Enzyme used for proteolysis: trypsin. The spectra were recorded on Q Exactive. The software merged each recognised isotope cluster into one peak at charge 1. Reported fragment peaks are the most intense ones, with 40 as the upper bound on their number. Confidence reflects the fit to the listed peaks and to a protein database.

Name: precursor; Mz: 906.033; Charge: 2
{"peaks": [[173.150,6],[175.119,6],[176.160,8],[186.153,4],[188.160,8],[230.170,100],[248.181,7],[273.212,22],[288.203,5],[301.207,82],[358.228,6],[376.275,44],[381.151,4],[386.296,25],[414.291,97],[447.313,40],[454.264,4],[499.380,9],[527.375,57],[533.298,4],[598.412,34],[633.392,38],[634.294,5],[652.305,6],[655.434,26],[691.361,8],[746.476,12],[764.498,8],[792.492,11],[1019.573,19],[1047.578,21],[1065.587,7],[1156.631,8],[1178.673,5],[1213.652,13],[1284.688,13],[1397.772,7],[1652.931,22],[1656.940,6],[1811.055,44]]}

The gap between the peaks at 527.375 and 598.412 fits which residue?
The residue mass of alanine (A) is 71.037, which matches the gap of 71.037.

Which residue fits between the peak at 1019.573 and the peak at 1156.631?
With a residue mass of 137.059, histidine (H) matches the gap of 137.058.

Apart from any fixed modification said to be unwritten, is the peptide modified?
Yes. To report: a TMT 6/10/11-plex tag on the N-terminus and a TMT 6/10/11-plex tag on K13.

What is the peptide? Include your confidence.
{"[TMT6plex]-AIIAGHDGTLWAK[TMT6plex]": "very strong"}

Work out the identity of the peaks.
376.275: y1; 447.313: y2; 633.392: y3; 746.476: y4; 1019.573: y7; 1156.631: y8; 1213.652: y9; 1284.688: y10; 1397.772: y11; 301.207: b1; 414.291: b2; 527.375: b3; 598.412: b4; 655.434: b5; 792.492: b6; 454.264: b7++; 1065.587: b9; 533.298: b9++; 1178.673: b10; 1047.578: b9-H2O; 273.212: a1; 386.296: a2; 499.380: a3; 764.498: a6; 1811.055: parent; 381.151: internal-AGHD; 230.170: intact tag

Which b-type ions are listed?
b1, b2, b3, b4, b5, b6, b7, b9 and b10.

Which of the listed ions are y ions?
y1, y2, y3, y4, y7, y8, y9, y10 and y11.